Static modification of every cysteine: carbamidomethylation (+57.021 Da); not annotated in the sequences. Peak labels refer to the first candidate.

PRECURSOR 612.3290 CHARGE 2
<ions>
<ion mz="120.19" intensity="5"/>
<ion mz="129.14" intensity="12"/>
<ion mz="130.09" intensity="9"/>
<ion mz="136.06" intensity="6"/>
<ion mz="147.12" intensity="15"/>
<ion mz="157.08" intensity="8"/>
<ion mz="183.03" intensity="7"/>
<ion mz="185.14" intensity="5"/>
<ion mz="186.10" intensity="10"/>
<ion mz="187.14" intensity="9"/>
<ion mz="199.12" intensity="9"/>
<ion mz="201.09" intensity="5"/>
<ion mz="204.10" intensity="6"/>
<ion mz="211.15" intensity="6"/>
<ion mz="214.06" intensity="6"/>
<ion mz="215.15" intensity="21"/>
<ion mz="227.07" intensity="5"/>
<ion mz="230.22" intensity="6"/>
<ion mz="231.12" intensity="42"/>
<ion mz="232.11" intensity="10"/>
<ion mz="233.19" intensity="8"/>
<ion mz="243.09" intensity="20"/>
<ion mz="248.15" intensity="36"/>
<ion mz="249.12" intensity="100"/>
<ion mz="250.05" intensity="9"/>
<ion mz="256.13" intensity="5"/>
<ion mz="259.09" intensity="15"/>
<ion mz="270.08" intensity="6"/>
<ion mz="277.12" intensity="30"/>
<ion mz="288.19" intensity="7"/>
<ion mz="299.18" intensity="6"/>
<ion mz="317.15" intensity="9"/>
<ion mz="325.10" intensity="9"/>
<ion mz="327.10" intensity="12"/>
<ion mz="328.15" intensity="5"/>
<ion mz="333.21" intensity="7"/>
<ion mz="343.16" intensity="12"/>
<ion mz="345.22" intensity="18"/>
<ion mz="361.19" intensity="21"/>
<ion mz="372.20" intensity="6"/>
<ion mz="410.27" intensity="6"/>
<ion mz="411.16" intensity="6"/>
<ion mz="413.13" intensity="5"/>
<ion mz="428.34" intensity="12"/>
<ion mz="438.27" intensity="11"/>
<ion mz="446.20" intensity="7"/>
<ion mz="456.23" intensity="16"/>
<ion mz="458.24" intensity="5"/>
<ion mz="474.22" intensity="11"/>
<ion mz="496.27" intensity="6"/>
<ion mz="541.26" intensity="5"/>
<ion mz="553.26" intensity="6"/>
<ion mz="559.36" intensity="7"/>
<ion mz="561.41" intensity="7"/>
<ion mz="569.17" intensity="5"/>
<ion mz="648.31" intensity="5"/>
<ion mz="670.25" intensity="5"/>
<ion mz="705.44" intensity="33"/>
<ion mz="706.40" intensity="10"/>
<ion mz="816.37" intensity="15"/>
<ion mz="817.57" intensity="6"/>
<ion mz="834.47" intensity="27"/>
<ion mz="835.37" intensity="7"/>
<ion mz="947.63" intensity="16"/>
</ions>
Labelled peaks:
| m/z | ion |
|---|---|
| 147.12 | y1 |
| 248.15 | y2 |
| 361.19 | y3 |
| 561.41 | y5 |
| 648.31 | y6 |
| 705.44 | y7 |
| 834.47 | y8 |
| 947.63 | y9 |
| 277.12 | b2 |
| 129.14 | y1-H2O |
| 230.22 | y2-H2O |
| 231.12 | y2-NH3 |
| 343.16 | y3-H2O |
| 456.23 | y4-H2O |
| 816.37 | y8-H2O |
| 259.09 | b2-H2O |
| 372.20 | b3-H2O |
| 249.12 | a2 |
| 474.22 | y4 or y9++ |
| 120.19 | immonium F |
| 706.40 | y7 isotope |
| 817.57 | y8-H2O isotope |
Proposed sequence: EFLEGSSLITK (confident, 99%)
PTMs: none | Elemental formula: C55H90N12O19 | Matched intensity: 57% | Backbone bonds with an ion: 8 of 10 | Species: Rattus norvegicus | Measured neutral mass: 1222.643 Da | Stretches of unproven order: E1-F2, S7-L8

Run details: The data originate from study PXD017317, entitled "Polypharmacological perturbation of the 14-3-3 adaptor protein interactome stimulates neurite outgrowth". Derived from Rattus norvegicus. E18 rat cortical neurons (7 DIV) lysed; GST-14-3-3ε WT or K49E pull-down with FC-A, FC-NCPC or ethanol; acid elution, tryptic digestion, StageTip desalting; nanoLC Orbitrap Fusion DDA, HCD, ion-trap MS2. Sample details: material: cortical neuron lysate; time: 7 days in vitro; extract: GST-14-3-3 epsilon pull-down. Cleaved with trypsin. Acquisition instrument: Orbitrap Fusion. Low-resolution MS/MS; allow 0.5 m/z on fragment masses.